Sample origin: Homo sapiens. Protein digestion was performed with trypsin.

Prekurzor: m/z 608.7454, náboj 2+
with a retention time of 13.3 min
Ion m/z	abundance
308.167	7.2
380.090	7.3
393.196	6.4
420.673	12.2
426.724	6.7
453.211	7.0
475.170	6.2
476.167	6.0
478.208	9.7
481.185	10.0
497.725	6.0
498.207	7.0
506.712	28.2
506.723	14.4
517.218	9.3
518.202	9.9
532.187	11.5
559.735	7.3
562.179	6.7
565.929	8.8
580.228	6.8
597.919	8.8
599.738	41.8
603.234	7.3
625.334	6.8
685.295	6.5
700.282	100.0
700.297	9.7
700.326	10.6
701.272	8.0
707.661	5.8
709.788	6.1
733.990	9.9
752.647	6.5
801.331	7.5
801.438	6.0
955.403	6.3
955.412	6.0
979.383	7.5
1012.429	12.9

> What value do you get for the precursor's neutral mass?
1215.476 Da; that is (m/z − 1.00728) times 2.

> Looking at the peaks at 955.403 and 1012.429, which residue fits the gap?
The spacing comes out at 57.026. That corresponds to glycine (G), residue mass 57.021.

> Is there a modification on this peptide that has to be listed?
Yes, it has oxidation on M2 and phosphorylation on Y10.

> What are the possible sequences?
GM[Oxidation]GPGTPAGY[Phospho]GR, 99%

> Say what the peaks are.
475.170 = y3 +Y[Phospho]GR; 532.187 = y4 +G; 603.234 = y5 +A; 700.282 = y6 +P; 801.331 = y7 +T; 955.403 = y9 +PG; 478.208 = y9++; 1012.429 = y10 +G; 506.712 = y10++; 580.228 = y11++ +M[Oxidation]; 685.295 = b8; 420.673 = y8-H2O++; 498.207 = y10-NH3++; 453.211 = b6-CH4SO; 599.738 = p-H2O++